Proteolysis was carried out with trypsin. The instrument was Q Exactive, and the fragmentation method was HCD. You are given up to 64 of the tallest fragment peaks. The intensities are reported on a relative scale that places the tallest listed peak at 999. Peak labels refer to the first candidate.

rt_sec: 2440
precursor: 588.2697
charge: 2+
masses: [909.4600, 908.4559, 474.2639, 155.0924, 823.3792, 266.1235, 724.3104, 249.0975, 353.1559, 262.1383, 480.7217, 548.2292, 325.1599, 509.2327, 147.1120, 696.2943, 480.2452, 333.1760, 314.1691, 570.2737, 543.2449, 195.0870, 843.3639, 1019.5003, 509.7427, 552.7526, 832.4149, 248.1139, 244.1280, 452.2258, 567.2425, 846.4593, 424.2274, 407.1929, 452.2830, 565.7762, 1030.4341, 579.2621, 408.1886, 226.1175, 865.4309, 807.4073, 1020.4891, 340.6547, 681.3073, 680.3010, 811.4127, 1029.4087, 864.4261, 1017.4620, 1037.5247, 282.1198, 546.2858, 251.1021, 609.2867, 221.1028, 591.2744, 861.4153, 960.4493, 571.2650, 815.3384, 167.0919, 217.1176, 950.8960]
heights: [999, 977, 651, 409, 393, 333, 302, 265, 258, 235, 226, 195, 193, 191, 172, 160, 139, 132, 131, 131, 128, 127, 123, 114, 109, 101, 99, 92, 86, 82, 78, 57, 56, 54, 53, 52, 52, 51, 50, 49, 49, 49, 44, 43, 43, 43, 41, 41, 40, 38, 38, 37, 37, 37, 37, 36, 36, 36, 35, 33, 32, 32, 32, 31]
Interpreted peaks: y1 at 147.1120; y2 at 262.1383; y3 at 333.1760; y4 at 480.2452; y5 at 609.2867; y6 at 724.3104; y7 at 823.3792; y8 at 960.4493; y8++ at 480.7217; y9 at 1017.4620; y9++ at 509.2327; y10++ at 552.7526; b4 at 353.1559; b5 at 452.2258; b6 at 567.2425; b7 at 696.2943; b8 at 843.3639; b10 at 1029.4087; y2-H2O at 244.1280; y5-H2O at 591.2744; a4 at 325.1599; a5 at 424.2274; prec-H2O++ at 579.2621; int. SGH at 282.1198
Best hit: ASGHVDEFADK [99%]
Theoretical neutral mass: 1174.5255 Da; Mass error: -0.5 ppm; Cleavages seen: 10 of 10; Neutral mass: 1174.525 Da; Order not fixed by the main ion series: none